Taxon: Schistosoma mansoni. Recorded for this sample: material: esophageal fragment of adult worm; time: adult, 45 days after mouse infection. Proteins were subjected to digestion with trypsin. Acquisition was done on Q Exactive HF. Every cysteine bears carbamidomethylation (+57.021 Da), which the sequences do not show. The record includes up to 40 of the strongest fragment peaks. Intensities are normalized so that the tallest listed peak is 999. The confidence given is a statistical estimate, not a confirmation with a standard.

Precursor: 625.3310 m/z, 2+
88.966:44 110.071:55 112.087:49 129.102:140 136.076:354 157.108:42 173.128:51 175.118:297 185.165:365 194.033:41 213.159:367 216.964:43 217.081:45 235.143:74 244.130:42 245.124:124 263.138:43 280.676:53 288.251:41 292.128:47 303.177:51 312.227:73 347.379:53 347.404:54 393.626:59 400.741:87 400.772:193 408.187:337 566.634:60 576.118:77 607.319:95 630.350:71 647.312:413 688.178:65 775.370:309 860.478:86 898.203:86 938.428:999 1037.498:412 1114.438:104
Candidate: VLVYQGSAEQR
How sure: 0.99
Runners-up: none found
Modifications: none | Molecular formula: C54H88N16O18 | Calculated monoisotopic mass: 1248.6463 Da | Cleavages seen: 6 of 10 | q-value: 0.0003 | Precursor neutral mass: 1248.647 Da | Order not shown by the fragments: V1-L2, G6-E9
Peak labels:
88.966 44 ?
110.071 55 ?
112.087 49 immonium R-NH3
129.102 140 ?
136.076 354 immonium Y
157.108 42 y1-H2O
173.128 51 ?
175.118 297 y1
185.165 365 a2
194.033 41 ?
213.159 367 b2
216.964 43 ?
217.081 45 ?
235.143 74 int(VY-CO)
244.130 42 ?
245.124 124 ?
263.138 43 int(VY)
280.676 53 ?
288.251 41 ?
292.128 47 int(YQ)
303.177 51 y2
312.227 73 b3
347.379 53 ?
347.404 54 ?
393.626 59 ?
400.741 87 ?
400.772 193 ?
408.187 337 ?
566.634 60 ?
576.118 77 ?
607.319 95 ?
630.350 71 ?
647.312 413 y6
688.178 65 ?
775.370 309 y7
860.478 86 ?
898.203 86 ?
938.428 999 y8
1037.498 412 y9
1114.438 104 ?